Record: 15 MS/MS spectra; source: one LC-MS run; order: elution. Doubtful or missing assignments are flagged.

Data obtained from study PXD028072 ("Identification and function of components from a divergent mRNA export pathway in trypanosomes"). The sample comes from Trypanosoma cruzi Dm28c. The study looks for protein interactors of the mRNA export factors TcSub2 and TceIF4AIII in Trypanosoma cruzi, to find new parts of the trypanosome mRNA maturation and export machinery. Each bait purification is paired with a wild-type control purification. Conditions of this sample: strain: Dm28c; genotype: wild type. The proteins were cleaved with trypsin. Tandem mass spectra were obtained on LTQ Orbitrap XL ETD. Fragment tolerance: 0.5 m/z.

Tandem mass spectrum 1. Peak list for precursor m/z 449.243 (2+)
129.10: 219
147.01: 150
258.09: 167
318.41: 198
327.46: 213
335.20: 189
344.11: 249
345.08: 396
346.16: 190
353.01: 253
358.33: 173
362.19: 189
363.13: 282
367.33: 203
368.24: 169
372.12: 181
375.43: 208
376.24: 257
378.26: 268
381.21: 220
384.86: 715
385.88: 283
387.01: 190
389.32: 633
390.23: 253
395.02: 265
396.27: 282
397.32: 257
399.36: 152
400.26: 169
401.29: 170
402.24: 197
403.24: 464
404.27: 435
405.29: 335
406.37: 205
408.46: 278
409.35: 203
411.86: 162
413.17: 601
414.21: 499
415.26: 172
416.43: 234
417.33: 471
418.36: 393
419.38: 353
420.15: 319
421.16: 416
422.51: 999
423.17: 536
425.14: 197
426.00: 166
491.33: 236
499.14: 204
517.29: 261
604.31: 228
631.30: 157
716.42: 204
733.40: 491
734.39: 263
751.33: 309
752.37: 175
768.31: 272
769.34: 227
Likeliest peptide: ENHKIEK (confidence 75%) / none of these (confidence 25%)
Marked peaks: 384.86 (y6^2+), 389.32 (y3), 751.33 (b6), 363.13 (b3-H2O), 768.31 (y6), 517.29 (y4), 353.01 (a3), 604.31 (b5-H2O), 381.21 (b3), 129.10 (y1-H2O), 752.37 (b6 13C), 258.09 (y2-H2O), 147.01 (y1)

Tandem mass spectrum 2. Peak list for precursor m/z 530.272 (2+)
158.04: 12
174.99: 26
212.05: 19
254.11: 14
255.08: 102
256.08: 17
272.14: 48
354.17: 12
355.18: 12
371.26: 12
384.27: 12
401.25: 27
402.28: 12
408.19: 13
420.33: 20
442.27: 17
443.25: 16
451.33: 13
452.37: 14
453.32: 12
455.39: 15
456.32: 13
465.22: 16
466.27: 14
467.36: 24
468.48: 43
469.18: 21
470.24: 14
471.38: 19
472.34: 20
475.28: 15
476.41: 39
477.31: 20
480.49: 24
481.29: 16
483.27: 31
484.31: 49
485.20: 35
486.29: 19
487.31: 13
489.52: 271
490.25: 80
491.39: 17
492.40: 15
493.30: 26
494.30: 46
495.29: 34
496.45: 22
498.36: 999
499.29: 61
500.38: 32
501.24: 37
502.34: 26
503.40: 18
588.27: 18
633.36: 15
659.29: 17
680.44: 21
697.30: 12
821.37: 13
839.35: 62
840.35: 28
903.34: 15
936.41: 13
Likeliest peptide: RPM[Oxidation]APQTSR (confidence 90%)
PTMs: oxidation on M3 | Formula: C42H74N16O14S | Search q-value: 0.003 | Residues whose order the peaks leave open: R1-M3, P5-S8
Marked peaks: 401.25 (b3), 174.99 (y1), 680.44 (b6-NH3), 472.34 (b4)

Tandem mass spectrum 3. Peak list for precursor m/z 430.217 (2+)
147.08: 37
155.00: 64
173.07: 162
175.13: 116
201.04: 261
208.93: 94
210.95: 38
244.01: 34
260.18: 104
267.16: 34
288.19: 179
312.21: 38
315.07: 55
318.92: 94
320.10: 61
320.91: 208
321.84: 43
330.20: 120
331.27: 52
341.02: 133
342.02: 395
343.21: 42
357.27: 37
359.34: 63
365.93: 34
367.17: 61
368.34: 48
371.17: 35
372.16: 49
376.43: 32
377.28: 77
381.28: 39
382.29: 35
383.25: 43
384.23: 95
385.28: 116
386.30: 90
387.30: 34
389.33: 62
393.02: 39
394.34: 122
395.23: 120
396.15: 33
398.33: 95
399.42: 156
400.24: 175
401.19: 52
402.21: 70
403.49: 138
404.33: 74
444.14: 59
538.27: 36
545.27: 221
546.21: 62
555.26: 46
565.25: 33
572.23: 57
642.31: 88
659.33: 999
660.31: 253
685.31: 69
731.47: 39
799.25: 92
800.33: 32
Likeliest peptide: AENEQLR (confidence 85%) / none of these (confidence 15%)
PTMs: none | Formula: C34H58N12O14 | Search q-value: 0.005 | Residues whose order the peaks leave open: A1-E2
Marked peaks: 659.33 (y5), 201.04 (b2), 660.31 (y5 13C), 545.27 (y4), 288.19 (y2), 173.07 (a2), 330.20 (y5^2+), 175.13 (y1), 398.33 (y3-H2O), 642.31 (y5-NH3), 685.31 (b6), 546.21 (y4 13C), 444.14 (b4), 572.23 (b5), 315.07 (b3), 555.26 (b5-NH3)

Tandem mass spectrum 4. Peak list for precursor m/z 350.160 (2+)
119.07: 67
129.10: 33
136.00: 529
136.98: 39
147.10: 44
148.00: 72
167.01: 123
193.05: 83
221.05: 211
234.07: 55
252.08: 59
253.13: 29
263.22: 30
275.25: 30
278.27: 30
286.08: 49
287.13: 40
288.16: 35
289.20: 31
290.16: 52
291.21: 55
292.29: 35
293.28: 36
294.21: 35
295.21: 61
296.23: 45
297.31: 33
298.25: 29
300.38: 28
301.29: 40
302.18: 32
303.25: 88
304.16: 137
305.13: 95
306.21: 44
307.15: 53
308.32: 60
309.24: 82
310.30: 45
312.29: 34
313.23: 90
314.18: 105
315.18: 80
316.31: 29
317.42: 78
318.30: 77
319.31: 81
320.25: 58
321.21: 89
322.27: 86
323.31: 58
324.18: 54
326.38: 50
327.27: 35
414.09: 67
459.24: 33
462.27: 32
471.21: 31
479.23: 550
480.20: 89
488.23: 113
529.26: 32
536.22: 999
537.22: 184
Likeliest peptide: not identified

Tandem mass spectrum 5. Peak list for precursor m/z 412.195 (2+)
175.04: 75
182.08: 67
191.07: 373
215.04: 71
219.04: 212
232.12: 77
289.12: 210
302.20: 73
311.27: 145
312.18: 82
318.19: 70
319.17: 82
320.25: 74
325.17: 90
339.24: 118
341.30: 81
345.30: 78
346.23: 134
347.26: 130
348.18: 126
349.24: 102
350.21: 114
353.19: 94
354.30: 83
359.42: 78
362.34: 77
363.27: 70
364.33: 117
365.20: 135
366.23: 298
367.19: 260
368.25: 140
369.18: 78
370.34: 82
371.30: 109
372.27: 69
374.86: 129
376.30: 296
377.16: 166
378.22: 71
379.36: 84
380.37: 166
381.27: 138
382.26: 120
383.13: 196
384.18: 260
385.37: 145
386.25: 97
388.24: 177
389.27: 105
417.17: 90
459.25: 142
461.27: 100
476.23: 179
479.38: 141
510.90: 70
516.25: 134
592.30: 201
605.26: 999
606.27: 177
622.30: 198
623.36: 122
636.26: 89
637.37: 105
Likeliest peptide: not identified

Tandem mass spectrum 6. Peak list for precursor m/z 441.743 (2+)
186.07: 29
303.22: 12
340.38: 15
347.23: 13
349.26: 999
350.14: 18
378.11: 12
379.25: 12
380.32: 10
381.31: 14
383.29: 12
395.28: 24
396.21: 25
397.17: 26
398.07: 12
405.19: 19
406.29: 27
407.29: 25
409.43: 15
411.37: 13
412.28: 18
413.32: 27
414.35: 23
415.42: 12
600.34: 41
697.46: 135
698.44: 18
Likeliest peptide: ANPPTVGAR (confidence 90%)
PTMs: none | Formula: C37H63N13O12 | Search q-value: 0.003 | Residues whose order the peaks leave open: P4-R9
Marked peaks: 349.26 (y7^2+), 697.46 (y7), 600.34 (y6), 186.07 (b2), 406.29 (y8^2+), 698.44 (y7 13C)

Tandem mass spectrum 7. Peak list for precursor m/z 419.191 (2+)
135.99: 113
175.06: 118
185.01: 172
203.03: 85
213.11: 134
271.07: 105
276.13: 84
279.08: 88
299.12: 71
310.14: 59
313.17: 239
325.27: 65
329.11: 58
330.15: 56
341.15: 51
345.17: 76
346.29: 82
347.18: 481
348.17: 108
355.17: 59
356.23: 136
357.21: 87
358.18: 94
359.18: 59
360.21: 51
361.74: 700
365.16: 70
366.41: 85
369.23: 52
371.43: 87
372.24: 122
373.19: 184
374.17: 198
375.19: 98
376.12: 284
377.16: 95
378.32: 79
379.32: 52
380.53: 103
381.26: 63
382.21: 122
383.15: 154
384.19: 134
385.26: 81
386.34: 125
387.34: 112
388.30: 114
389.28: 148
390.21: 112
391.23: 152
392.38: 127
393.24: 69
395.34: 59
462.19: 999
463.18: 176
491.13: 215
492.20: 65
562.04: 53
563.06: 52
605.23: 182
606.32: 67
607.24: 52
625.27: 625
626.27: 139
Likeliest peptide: DPYDATR (confidence 90%)
PTMs: none | Formula: C35H52N10O14 | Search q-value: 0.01 | Residues whose order the peaks leave open: none
Marked peaks: 462.19 (y4), 361.74 (y6^2+), 625.27 (y5), 347.18 (y3), 376.12 (b3), 313.17 (y5^2+), 491.13 (b4), 463.18 (y4 13C), 185.01 (a2), 626.27 (y5 13C), 213.11 (b2), 175.06 (y1), 135.99 (imm. Y), 377.16 (b3 13C), 358.18 (b3-H2O), 276.13 (y2), 492.20 (b4 13C), 329.11 (y3-H2O), 562.04 (b5)

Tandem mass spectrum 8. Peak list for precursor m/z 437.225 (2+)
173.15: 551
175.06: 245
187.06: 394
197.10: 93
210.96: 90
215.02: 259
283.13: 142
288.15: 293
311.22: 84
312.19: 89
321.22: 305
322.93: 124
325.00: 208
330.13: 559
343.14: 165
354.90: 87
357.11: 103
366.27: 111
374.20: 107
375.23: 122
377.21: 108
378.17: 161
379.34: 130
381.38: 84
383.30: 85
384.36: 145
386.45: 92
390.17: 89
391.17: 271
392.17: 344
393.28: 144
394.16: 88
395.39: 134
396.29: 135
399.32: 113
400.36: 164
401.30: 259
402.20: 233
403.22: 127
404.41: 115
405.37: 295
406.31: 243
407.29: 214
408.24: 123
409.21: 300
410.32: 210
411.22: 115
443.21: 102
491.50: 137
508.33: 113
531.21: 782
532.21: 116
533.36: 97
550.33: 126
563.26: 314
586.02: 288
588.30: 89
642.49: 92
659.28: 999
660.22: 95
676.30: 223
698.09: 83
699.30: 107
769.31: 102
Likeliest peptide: DVQNEIR (confidence 60%) / none of these (confidence 40%)
Marked peaks: 659.28 (y5), 531.21 (y4), 330.13 (y5^2+), 187.06 (a2), 288.15 (y2), 215.02 (b2), 175.06 (y1), 325.00 (b3-H2O), 343.14 (b3), 532.21 (y4 13C), 699.30 (b6), 660.22 (y5 13C), 197.10 (b2-H2O)

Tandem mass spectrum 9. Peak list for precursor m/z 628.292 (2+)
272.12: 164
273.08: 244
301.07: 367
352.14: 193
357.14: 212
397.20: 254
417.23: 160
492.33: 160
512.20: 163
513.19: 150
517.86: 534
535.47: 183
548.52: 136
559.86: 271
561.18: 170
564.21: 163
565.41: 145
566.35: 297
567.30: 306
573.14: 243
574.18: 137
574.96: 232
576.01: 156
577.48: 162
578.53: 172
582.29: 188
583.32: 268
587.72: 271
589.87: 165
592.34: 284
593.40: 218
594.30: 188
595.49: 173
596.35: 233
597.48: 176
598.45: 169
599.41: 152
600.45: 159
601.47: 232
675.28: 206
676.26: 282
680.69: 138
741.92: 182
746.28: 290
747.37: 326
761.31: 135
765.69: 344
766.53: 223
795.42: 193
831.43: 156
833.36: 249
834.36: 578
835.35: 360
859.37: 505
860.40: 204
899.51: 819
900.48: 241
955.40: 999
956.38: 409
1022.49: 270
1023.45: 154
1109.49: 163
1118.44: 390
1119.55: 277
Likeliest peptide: unassigned

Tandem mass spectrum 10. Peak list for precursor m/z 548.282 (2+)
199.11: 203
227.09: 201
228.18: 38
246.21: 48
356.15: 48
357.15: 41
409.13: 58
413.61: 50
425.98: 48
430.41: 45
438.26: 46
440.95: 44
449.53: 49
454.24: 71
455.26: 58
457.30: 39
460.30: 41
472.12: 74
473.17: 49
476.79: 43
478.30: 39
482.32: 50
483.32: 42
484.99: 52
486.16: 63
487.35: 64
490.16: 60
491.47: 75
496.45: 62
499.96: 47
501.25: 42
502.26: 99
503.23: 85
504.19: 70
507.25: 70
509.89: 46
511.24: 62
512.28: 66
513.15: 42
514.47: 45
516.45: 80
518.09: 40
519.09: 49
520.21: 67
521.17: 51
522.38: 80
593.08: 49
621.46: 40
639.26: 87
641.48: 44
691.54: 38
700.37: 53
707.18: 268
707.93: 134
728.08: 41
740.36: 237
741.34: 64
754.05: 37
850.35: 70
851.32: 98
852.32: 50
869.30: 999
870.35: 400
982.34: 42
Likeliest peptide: IIETDYDVK (confidence 85%) / none of these (confidence 15%)
PTMs: none | Formula: C49H78N10O18 | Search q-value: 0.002 | Residues whose order the peaks leave open: D5-D7, V8-K9
Marked peaks: 869.30 (y7), 870.35 (y7 13C), 740.36 (y6), 199.11 (a2), 227.09 (b2), 851.32 (y7-H2O), 639.26 (y5), 850.35 (b7), 507.25 (y4-NH3), 741.34 (y6 13C), 246.21 (y2), 356.15 (b3), 457.30 (b4)

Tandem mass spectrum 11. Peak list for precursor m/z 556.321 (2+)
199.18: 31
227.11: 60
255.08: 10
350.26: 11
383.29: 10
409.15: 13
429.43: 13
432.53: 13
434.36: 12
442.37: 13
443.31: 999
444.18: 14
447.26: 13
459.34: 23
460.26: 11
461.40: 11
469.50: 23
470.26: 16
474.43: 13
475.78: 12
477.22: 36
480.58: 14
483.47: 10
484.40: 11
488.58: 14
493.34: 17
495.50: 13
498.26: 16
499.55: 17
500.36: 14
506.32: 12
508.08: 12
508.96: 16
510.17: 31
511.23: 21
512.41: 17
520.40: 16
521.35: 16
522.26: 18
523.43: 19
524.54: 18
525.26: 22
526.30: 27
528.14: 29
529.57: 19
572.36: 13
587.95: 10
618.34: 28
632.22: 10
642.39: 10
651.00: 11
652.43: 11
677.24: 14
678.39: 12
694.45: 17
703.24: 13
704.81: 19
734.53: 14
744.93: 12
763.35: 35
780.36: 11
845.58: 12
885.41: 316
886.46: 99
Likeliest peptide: unassigned

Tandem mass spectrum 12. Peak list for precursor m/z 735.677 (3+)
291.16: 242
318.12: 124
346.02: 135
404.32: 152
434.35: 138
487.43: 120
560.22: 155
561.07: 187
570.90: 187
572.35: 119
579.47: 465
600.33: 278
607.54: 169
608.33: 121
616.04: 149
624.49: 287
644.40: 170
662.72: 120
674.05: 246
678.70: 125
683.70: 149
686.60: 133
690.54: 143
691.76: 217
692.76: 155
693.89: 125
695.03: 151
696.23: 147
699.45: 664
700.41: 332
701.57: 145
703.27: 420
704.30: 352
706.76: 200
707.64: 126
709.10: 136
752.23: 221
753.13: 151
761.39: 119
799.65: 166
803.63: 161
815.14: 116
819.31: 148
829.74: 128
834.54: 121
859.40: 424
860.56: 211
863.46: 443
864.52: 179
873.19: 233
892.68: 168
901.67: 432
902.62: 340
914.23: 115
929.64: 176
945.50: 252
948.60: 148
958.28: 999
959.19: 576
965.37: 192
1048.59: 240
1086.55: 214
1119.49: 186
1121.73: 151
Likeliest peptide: no reliable match

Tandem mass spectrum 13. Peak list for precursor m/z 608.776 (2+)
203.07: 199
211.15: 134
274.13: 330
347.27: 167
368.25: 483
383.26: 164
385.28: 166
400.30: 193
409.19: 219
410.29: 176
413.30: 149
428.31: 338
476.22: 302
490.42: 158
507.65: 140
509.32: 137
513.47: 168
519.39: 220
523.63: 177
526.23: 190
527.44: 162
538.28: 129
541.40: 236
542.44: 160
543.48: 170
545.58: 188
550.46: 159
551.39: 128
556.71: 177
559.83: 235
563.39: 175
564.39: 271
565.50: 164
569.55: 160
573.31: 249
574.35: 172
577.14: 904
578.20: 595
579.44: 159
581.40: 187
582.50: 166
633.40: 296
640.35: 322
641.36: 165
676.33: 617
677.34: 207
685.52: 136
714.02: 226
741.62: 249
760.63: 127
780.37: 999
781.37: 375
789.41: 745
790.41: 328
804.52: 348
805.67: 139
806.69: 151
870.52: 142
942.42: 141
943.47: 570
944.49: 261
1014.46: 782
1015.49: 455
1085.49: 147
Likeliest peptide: MAAYFNGWEK (confidence 85%) / none of these (confidence 15%)
PTMs: none | Formula: C57H77N13O15S | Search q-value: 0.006 | Residues whose order the peaks leave open: G7-K10
Marked peaks: 780.37 (y6), 1014.46 (y8), 943.47 (y7), 1015.49 (y8 13C), 781.37 (y6 13C), 274.13 (b3), 633.40 (y5), 944.49 (y7 13C), 519.39 (y4), 409.19 (a4), 203.07 (b2), 543.48 (y9^2+), 1085.49 (y9)

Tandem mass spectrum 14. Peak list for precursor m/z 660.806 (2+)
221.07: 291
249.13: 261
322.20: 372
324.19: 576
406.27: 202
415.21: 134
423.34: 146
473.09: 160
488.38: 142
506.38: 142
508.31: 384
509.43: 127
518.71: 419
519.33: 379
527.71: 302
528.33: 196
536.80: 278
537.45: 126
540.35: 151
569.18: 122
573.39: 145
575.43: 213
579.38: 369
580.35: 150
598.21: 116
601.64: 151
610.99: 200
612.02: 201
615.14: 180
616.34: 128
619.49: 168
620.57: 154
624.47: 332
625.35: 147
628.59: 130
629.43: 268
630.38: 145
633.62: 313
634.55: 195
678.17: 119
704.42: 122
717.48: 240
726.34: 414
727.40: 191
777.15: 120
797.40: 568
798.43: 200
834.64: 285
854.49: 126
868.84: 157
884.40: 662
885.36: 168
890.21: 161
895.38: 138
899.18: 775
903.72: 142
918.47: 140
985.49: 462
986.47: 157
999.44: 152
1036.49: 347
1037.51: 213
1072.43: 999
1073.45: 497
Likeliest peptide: no peptide assigned

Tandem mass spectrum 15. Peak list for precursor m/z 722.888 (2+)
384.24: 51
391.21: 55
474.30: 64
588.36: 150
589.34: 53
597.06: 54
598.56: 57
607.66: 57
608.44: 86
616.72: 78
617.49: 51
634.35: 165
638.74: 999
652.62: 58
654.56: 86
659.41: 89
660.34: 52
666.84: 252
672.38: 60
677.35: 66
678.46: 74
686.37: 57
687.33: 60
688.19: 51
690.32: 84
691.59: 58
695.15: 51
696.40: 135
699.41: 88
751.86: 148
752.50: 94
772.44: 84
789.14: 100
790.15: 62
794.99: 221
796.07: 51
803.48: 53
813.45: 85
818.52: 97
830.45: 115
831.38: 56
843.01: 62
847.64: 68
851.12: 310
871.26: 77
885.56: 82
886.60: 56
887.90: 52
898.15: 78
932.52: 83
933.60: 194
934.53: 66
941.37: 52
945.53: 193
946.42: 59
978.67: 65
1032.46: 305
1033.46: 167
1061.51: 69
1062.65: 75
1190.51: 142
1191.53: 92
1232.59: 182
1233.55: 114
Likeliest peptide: LVSLSDIENEIGR (confidence 80%) / none of these (confidence 20%)
Marked peaks: 1032.46 (y9), 945.53 (y8), 1232.59 (y11), 1033.46 (y9 13C), 588.36 (y5), 830.45 (y7), 1233.55 (y11 13C), 699.41 (y6-H2O), 813.45 (y7-NH3), 474.30 (y4), 946.42 (y8 13C), 831.38 (y7 13C), 589.34 (y5 13C)